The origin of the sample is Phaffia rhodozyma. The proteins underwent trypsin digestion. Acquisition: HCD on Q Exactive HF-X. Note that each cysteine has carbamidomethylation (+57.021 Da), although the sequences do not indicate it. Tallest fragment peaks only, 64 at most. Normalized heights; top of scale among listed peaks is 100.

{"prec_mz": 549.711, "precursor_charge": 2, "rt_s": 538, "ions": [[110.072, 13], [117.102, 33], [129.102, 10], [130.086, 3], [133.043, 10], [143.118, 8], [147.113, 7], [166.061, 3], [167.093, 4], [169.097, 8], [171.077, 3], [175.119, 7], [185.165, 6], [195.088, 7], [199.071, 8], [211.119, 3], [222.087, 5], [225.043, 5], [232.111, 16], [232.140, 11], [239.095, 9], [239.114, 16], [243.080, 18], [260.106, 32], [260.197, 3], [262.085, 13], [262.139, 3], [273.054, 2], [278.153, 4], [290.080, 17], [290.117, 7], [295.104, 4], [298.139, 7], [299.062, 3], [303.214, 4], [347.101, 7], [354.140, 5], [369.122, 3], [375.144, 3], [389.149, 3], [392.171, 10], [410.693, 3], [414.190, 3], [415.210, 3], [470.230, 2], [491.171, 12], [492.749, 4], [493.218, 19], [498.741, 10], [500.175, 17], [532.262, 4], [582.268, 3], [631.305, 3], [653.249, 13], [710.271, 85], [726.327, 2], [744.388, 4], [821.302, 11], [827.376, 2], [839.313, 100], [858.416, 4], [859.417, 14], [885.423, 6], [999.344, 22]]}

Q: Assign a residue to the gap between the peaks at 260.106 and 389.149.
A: The spacing of 129.043 matches glutamate (E), whose residue mass is 129.043.

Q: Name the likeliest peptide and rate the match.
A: VCEGCTCGR
Reliability: 0.99

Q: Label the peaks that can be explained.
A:
175.119	y1
232.140	y2
392.171	y3
493.218	y4
653.249	y5
710.271	y6
839.313	y7
999.344	y8
500.175	y8^2
260.106	b2
389.149	b3
375.144	y3-NH3
821.302	y7-H2O
491.171	y8-H2O^2
232.111	a2
262.085	int(CT)
290.080	int(CE)
347.101	int(CEG)
133.043	imm(C(cam))